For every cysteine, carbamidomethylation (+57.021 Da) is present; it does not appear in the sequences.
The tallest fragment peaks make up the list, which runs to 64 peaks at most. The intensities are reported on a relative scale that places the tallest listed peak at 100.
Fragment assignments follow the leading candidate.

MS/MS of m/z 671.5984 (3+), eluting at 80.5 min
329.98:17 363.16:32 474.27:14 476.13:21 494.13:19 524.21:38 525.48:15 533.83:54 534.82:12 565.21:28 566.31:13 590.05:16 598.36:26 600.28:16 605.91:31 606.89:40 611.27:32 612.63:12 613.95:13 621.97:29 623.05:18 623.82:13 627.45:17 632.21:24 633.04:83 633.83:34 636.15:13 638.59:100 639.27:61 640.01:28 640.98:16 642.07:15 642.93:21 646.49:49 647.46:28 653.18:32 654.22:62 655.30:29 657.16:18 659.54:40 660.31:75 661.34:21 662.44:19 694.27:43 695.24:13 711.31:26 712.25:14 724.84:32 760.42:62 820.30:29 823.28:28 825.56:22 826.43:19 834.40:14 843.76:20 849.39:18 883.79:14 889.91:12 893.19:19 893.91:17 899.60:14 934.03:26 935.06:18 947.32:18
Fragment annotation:
363.16: y3+
474.27: b8++
476.13: y8++ or y4-H2O+
494.13: y4+
533.83: y9++
565.21: y5+
566.31: y5+ isotope
611.27: b11-H3PO4++
639.27: p-H3PO4+++
640.01: y11++
660.31: b11++
694.27: y6+
695.24: y6+ isotope
711.31: b13-H3PO4++
724.84: b12++
760.42: b13++
823.28: y7+
834.40: b15-H3PO4++ or b7+
934.03: b16++
947.32: b8+
Ranking:
1. SEALS[Phospho]S[Phospho]VLDQEEAMDTK | 35%
2. S[Phospho]EALS[Phospho]SVLDQEEAMDTK | 35%
3. S[Phospho]EALSS[Phospho]VLDQEEAMDTK | 30%
Positional isomers that this scan does not fully resolve.
Observed mass: 2011.773 Da

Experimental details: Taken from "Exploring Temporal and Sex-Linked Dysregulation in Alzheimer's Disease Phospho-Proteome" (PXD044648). organism=Mus musculus. The digesting enzyme was trypsin. The instrument in this experiment was LTQ Orbitrap Elite; ions were fragmented by CID. MS2 resolution: low (0.5 m/z tolerance).